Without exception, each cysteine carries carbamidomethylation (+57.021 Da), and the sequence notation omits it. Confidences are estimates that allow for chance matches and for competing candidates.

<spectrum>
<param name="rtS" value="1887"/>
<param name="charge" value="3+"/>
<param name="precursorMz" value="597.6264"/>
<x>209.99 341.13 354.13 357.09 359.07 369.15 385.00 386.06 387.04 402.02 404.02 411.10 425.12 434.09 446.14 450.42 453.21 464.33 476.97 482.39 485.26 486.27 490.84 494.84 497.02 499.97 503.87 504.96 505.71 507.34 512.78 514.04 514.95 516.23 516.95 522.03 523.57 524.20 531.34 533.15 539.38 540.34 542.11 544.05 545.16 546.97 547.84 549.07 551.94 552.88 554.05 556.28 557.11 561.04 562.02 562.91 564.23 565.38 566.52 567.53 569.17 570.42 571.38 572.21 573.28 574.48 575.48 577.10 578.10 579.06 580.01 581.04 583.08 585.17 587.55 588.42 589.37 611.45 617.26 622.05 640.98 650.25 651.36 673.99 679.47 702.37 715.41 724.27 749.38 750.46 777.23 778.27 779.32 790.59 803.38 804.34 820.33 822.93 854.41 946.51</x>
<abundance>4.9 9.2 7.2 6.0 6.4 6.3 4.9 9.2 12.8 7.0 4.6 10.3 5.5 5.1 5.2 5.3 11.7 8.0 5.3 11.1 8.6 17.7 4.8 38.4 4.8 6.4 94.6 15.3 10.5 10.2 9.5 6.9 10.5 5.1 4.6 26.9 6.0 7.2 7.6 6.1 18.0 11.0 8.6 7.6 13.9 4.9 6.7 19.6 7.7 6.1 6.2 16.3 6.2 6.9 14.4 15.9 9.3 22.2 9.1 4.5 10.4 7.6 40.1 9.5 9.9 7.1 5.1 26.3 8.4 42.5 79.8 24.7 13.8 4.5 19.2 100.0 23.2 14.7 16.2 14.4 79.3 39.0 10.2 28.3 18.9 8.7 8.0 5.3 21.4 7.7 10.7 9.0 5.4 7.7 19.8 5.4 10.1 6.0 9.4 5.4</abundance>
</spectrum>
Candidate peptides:
1) SKDIEETPAAVTDASEK (confidence 0.99)
Modified residues: none
Chemical formula: C74H123N19O32
Error: -0.4 ppm
Share of listed intensity explained: 22%
Cleavages seen: 9 of 16
Stretches of unproven order: S1-E5, P8-A9, A14-E16
Fragment ions:
434.09: y4
549.07: y5
650.25: y6
749.38: y7
820.33: y8
494.84: y10++
573.28: b5
702.37: b6
803.38: b7
522.03: b10++
571.38: b11++
622.05: b12++
679.47: b13++
822.93: b16++
556.28: b5-NH3
557.11: b5-NH3 13C
651.36: y6 13C
750.46: y7 13C
804.34: b7 13C

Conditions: Peptides were generated by digestion with trypsin. Ion dissociation was performed by CID. Fragments were measured at unit resolution, so match them within 0.5 m/z.